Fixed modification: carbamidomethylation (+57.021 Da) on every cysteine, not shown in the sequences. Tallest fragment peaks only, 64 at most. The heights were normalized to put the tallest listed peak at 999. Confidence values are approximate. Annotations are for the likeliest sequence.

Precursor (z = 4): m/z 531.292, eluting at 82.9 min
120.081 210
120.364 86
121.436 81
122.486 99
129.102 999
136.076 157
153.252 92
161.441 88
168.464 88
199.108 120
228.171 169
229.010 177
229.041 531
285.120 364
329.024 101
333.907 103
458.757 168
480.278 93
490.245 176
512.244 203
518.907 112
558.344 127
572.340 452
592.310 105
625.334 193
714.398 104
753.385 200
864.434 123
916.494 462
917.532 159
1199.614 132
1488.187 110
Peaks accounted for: 572.340 [b10++]; 285.120 [y2+]; 120.081 [F immonium]; 512.244 [y4+]; 753.385 [y7+]; 625.334 [y5+]; 490.245 [y9++]; 228.171 [b2+]; 480.278 [b8++]
Peptide: KVPTFVRMLAPEGALNIHE [90%]
Mods: none | Calculated mass: 2121.1405 Da | Explained intensity: 32% | Source protein: Phosphatidylinositol transfer protein alpha isoform (PITPNA, Q00169) | Protein's organism: Homo sapiens | Measured neutral mass: 2121.139 Da | Order not fixed by the main ion series: K1-V2, P3-M8, L9-A10, P11-E12, G13-A14, N16-I17, H18-E19

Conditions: The sample was sourced from Homo sapiens. Sample conditions: material: frontal cortex; clinical group: Alzheimer's disease. Cleaved with Lys-N. Instrument: Orbitrap Eclipse (fragmentation by HCD).